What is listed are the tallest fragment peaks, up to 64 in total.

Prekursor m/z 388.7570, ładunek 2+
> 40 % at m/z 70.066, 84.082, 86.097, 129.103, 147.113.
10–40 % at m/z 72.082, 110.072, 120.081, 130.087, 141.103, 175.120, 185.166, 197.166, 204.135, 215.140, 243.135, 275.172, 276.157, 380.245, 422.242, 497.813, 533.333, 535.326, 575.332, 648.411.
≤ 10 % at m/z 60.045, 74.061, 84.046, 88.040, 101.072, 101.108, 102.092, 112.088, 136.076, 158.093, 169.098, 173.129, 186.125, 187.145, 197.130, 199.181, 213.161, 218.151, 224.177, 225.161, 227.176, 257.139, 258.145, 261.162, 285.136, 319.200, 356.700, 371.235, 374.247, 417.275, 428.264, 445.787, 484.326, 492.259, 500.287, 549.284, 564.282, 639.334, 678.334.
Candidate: KIIGAFK, 98%
Molecular formula: C38H65N9O8
Precursor mass error: +4.9 ppm
Matched intensity: 48%
Bond coverage: 4 of 6
Protein's organism: Homo sapiens
Order not fixed by the main ion series: G4-F6
Peak labels: y1 (147.113), y4 (422.242), y5 (535.326), y6 (648.411), y1-H2O (129.103), y1-NH3 (130.087), b2-H2O (224.177), b2-NH3 (225.161), a1 (101.108), p-NH3++ (380.245), imm K-NH3 (84.082), imm L/I (86.097), imm F (120.081)

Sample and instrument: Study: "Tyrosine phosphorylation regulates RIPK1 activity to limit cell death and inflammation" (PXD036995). organism=Homo sapiens. The sample: strain: HEK293T; material: cells; genotype: overexpression of Flag-tagged human RIPK1; treatment: anti-Flag pull-down of Flag-RIPK1; extract: anti-Flag immunoprecipitate, in-gel tryptic digest. Peptides were produced with trypsin as the protease. Tandem mass spectra were obtained on Orbitrap Fusion by means of HCD fragmentation.